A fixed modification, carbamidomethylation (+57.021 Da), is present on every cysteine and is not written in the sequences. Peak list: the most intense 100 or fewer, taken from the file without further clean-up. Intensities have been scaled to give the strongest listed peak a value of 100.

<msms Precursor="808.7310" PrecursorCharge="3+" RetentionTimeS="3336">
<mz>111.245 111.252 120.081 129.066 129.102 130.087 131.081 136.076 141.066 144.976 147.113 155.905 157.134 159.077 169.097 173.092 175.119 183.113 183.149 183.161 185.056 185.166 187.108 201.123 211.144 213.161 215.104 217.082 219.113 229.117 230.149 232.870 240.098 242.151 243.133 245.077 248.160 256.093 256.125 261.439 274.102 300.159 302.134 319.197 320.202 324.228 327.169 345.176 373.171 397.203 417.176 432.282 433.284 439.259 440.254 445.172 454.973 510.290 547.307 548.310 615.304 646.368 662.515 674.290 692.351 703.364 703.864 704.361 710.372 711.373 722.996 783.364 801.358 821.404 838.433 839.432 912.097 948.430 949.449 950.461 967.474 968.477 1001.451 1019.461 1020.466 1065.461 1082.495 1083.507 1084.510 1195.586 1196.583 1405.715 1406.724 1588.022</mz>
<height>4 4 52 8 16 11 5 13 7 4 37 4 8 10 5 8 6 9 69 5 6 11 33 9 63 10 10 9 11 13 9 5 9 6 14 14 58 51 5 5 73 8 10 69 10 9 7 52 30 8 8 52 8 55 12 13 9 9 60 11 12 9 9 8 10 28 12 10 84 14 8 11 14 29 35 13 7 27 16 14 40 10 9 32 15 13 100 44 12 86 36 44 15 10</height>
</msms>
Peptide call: ASDVLEN[Deamidated]AFAPLLDEQYDLATK, probability 0.99
Elemental formula: C108H166N24O39 | Error: -1.3 ppm | Share of listed intensity explained: 86% | Backbone bonds with an ion: 17 of 21 | Organism: Homo sapiens | Observed mass: 2423.171 Da
Fragment ions:
mz,ion
120.081,F immonium
129.102,y1-H2O
130.087,y1-NH3
131.081,a2
136.076,Y immonium
141.066,b2-H2O
147.113,y1
159.077,b2
169.097,AP internal
173.092,AT internal
183.149,PL-CO internal
185.166,VL-CO internal
187.108,DV-CO internal
201.123,LD-CO internal
211.144,PL internal
213.161,VL internal
215.104,DV internal
217.082,EN[Deamidated]-CO internal
219.113,AF internal
229.117,LD internal
230.149,y2-H2O
243.133,LE internal
245.077,EN[Deamidated] internal
248.160,y2
256.093,b3-H2O
274.102,b3
302.134,SDV internal
319.197,y3
320.202,y3 iso1
324.228,PLL internal
345.176,a4
373.171,b4
432.282,y4
433.284,y4 iso1
547.307,y5
548.310,y5 iso1
615.304,b6
692.351,y6-H2O
703.364,y12++
703.864,y12++ iso1
704.361,y12++ iso2
710.372,y6
711.373,y6 iso1
801.358,b8
821.404,y7-NH3
838.433,y7
839.432,y7 iso1
948.430,b9
949.449,y8-H2O
950.461,y8-H2O iso1
967.474,y8
968.477,y8 iso1
1001.451,b10-H2O
1019.461,b10
1020.466,b10 iso1
1065.461,y9-NH3
1082.495,y9
1083.507,y9 iso1
1084.510,y9 iso2
1195.586,y10
1196.583,y10 iso1
1405.715,y12
1406.724,y12 iso1

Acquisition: Organism(s): Homo sapiens. Ion dissociation was performed by HCD.